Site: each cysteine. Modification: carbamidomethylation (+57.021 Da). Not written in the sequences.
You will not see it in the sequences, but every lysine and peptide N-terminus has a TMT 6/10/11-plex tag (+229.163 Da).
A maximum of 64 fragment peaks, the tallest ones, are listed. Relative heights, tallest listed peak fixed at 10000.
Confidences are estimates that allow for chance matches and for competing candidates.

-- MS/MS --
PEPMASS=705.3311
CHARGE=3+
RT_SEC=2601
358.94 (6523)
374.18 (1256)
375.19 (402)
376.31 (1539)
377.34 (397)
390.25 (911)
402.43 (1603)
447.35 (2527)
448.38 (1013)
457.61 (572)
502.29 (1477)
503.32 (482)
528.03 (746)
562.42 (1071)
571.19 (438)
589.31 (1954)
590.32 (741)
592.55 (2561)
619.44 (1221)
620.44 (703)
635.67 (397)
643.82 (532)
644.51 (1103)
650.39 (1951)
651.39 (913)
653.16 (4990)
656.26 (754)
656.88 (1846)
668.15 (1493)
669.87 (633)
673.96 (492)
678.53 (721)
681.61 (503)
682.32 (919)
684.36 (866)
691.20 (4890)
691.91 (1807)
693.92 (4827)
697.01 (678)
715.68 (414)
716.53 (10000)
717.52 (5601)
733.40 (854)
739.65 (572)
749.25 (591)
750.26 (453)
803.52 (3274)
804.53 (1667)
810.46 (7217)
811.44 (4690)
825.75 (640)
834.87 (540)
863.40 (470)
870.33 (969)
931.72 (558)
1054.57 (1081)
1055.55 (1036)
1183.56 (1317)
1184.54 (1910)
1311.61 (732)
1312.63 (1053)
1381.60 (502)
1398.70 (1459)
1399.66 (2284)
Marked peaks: 376.31: y1; 447.35: y2; 562.42: y3; 619.44: y4; 716.53: y5; 358.94: y5++; 803.52: y6; 402.43: y6++; 931.72: y7; 653.16: y10++; 390.25: b1; 650.39: b3; 810.46: b4; 1054.57: b6; 1183.56: b7; 592.55: b7++; 1311.61: b8; 656.26: b8++; 1398.70: b9; 870.33: b13++; 1381.60: b9-NH3; 377.34: y1 isotope; 448.38: y2 isotope; 651.39: b3 isotope; 717.52: y5 isotope; 804.53: y6 isotope; 811.44: b4 isotope
Rank 1: CPYCPM(ox)EQSPGDAK
Posterior probability: 99%
Mods: oxidation on M6
Chemical formula: C83[13C]8H142N20[15N]2O29S3
Source protein: E3 ubiquitin-protein transferase RMND5A (RMND5A, Q9H871)
Species: Homo sapiens

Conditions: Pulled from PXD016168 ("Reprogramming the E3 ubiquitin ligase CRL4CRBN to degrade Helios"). The sample was obtained from Homo sapiens. Cleavage enzyme: trypsin. Instrument = Orbitrap Fusion Lumos; fragmentation = CID. Expect fragment mass errors of up to 0.5 m/z.